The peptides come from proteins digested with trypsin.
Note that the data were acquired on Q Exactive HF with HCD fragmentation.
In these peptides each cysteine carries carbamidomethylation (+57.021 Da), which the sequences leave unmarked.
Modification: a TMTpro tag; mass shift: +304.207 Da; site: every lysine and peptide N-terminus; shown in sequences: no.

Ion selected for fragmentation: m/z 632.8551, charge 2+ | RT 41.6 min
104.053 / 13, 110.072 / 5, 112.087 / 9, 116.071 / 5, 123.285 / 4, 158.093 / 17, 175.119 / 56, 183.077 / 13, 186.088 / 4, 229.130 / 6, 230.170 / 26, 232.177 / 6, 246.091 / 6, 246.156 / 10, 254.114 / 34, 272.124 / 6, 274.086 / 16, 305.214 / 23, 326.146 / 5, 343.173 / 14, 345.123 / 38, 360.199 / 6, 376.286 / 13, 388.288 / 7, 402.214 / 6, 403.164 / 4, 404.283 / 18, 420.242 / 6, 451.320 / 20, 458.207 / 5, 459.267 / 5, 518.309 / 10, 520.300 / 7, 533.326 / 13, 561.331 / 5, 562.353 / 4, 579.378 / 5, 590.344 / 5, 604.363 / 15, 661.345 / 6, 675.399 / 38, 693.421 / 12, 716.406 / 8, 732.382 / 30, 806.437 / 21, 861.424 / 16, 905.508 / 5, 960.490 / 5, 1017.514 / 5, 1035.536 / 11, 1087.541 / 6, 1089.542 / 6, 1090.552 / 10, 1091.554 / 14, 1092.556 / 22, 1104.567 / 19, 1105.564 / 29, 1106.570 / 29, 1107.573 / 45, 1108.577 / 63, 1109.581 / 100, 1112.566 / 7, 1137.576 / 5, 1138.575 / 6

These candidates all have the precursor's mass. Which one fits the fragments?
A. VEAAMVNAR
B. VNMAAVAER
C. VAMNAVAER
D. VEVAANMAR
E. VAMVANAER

A, that is, VEAAMVNAR.

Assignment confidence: secure, 99%
Marked peaks: 104.053 = imm. M, 112.087 = imm. R-NH3, 158.093 = y1-NH3, 175.119 = y1, 229.130 = y2-NH3, 246.156 = y2, 254.114 = internal EAA-H2O, 272.124 = internal EAA, 305.214 = cleaved tag, 343.173 = y3-NH3, 360.199 = y3, 376.286 = a1, 403.164 = internal EAAM, 404.283 = b1, 459.267 = y4, 533.326 = b2, 604.363 = b3, 661.345 = y6, 675.399 = b4, 732.382 = y7, 806.437 = b5, 861.424 = y8, 905.508 = b6